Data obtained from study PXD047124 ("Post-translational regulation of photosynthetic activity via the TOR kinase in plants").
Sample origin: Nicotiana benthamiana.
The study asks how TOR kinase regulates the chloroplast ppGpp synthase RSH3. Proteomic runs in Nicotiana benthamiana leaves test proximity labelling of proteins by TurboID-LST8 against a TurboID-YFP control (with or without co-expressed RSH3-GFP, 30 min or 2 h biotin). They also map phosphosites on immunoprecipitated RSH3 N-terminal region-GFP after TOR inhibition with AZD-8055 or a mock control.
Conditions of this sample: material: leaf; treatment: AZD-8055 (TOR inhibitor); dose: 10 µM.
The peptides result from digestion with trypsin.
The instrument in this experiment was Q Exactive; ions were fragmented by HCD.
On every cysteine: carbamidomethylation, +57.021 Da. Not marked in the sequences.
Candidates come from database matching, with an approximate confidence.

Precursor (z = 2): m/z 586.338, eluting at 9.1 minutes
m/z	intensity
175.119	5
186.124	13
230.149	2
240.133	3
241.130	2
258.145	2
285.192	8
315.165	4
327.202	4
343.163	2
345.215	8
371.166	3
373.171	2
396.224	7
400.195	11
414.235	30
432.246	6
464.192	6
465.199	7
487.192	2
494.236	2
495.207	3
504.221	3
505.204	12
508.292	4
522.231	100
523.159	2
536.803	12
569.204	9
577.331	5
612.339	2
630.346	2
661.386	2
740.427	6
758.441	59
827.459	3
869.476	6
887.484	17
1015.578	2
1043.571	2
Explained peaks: 345.22 [y3 +PTK]; 432.25 [y4 +S]; 661.39 [y6 +TK]; 758.44 [y7 +P]; 887.48 [y8 +E]; 1015.58 [y9 +K]; 508.29 [y9^2]; 536.80 [y10^2 +G]; 285.19 [b3 +VGK]; 414.24 [b4 +E]; 612.34 [b6 +PT]; 740.43 [b7 +K]; 827.46 [b8 +S]; 230.15 [y2-18]; 327.20 [y3-18]; 869.48 [y8-18]; 396.22 [b4-18]; 577.33 [precursor-18^2]; 186.12 [int GK]; 240.13 [int KE-18]; 258.15 [int KE]; 315.17 [int GKE]
Possible sequences:
#1 VGKEPTKSPTK, probability 99%
Formula: C51H90N14O17 | Backbone bonds with an ion: 8 of 10 | Protein: Histone H2A (LOC104219969, A0A1U7W339) | Residues: 127-137 | Measured neutral mass: 1170.661 Da